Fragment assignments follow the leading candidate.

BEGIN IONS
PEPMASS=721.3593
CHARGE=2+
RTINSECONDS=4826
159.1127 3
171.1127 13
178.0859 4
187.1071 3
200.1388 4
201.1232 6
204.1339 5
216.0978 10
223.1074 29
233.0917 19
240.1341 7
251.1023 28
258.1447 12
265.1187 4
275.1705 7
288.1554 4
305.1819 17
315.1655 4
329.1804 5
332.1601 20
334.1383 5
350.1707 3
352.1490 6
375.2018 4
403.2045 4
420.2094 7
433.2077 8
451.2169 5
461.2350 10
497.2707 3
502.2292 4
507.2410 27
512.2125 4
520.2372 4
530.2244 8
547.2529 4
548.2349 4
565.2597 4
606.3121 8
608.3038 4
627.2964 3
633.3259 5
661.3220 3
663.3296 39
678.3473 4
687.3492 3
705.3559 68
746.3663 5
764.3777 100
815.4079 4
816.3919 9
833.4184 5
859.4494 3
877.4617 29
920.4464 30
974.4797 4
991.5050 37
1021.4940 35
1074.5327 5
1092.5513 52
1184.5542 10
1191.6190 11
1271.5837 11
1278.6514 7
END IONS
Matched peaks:
m/z 204.1339: y(2) +GK
m/z 305.1819: y(3) +T
m/z 420.2094: y(4) +D
m/z 507.2410: y(5) +S
m/z 606.3121: y(6) +V
m/z 663.3296: y(7) +G
m/z 764.3777: y(8) +T
m/z 877.4617: y(9) +I
m/z 991.5050: y(10) +N
m/z 1092.5513: y(11) +T
m/z 1191.6190: y(12) +V
m/z 1278.6514: y(13) +S
m/z 251.1023: b(2) +YS
m/z 350.1707: b(3) +V
m/z 451.2169: b(4) +T
m/z 565.2597: b(5) +N
m/z 678.3473: b(6) +I
m/z 187.1071: y(2)-NH3
m/z 288.1554: y(3)-NH3
m/z 746.3663: y(8)-H2O
m/z 859.4494: y(9)-H2O
m/z 974.4797: y(10)-NH3
m/z 1074.5327: y(11)-H2O
m/z 233.0917: b(2)-H2O
m/z 332.1601: b(3)-H2O
m/z 433.2077: b(4)-H2O
m/z 547.2529: b(5)-H2O
m/z 548.2349: b(5)-NH3
m/z 661.3220: b(6)-NH3
m/z 223.1074: a(2)
m/z 201.1232: internal-VT
m/z 216.0978: internal-TN
m/z 240.1341: internal-TGV-H2O
m/z 258.1447: internal-TGV
m/z 315.1655: internal-VTN
m/z 329.1804: internal-TNI
Call: YSVTNITGVSDTGK - high
Modified residues: none
Share of listed intensity explained: 66%
From protein: KaiC domain-containing protein (aq_204, O66582)
Species: Aquifex aeolicus
Observed mass: 1440.704 Da

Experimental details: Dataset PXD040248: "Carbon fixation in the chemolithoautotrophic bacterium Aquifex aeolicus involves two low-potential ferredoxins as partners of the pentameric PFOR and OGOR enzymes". The sample derives from Aquifex aeolicus. Recorded for this sample: strain: VF5; material: cells; medium: SME mineral medium with thiosulfate under H2/CO2; time: late exponential phase; extract: total protein extract (5% SDS), S-Trap digestion. Enzymatic digestion was performed using trypsin. Acquisition: HCD on Q Exactive.